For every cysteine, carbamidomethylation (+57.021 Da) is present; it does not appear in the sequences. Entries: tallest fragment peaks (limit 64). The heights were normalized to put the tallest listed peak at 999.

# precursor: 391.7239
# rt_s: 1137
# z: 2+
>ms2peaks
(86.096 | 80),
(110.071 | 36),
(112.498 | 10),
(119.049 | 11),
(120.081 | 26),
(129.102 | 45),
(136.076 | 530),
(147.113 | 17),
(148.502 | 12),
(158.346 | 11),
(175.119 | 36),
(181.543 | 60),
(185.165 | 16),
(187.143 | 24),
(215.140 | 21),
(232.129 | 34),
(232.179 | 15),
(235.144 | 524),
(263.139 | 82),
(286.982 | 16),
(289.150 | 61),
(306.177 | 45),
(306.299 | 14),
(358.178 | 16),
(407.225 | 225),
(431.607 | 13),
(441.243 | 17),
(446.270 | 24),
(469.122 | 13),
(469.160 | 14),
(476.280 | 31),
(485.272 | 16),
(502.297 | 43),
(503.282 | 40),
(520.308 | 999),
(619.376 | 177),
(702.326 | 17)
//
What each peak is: no assignments
Potential peptides: no confident match
Precursor neutral mass: 781.433 Da

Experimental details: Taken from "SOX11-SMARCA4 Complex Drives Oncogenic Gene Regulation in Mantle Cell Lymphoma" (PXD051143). Material from Homo sapiens was analysed. Digested with trypsin. The peptide ions were fragmented by HCD; the mass spectrometer was Orbitrap Fusion Lumos.